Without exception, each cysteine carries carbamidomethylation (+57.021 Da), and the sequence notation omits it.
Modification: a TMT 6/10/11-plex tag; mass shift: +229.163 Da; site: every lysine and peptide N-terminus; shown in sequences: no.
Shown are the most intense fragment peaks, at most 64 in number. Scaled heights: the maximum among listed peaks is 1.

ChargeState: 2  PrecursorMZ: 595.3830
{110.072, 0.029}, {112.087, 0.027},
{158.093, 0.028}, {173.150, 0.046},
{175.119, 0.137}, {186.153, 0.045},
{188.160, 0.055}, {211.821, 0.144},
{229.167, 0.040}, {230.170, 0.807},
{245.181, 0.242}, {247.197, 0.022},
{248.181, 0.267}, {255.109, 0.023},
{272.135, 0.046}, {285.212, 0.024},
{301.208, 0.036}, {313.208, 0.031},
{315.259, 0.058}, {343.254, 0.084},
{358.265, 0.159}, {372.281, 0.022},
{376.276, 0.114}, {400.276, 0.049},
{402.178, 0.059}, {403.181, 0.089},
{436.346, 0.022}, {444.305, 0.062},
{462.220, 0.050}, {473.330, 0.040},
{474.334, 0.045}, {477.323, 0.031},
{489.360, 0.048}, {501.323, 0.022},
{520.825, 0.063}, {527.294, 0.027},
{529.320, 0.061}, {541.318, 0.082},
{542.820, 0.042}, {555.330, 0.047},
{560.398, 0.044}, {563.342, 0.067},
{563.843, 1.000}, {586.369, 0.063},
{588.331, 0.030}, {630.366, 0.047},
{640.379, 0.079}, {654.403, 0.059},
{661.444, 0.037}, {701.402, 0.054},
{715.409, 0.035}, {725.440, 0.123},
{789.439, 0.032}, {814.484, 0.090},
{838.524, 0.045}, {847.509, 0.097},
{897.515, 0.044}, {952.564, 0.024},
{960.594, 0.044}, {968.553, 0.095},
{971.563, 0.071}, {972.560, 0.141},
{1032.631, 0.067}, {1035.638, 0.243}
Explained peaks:
y1	376.276
y2	489.360
y3	560.398
y4	661.444
y6	847.509
b1	343.254
b2	400.276
b3	529.320
b4	630.366
b5	701.402
b6	814.484
y1-18	358.265
a1	315.259
a2	372.281
a3	501.323
tag ion	230.170
Top hit: LGETALK (fairly high)
Monoisotopic mass: 1188.7484 Da | Mass error: +2.6 ppm | Matched intensity: 30% | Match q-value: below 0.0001 | Precursor neutral mass: 1188.751 Da

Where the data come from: Source organism: Synechococcus elongatus PCC 7942 = FACHB-805. Conditions of this sample: strain: PCC 7942; method: TMT labelling, nanoLC-MS/MS Q Exactive HF-X, HCD DDA; mixed conditions: uninduced, 2 h induced, 4 h induced degron system (3 replicates each). The proteins underwent trypsin digestion.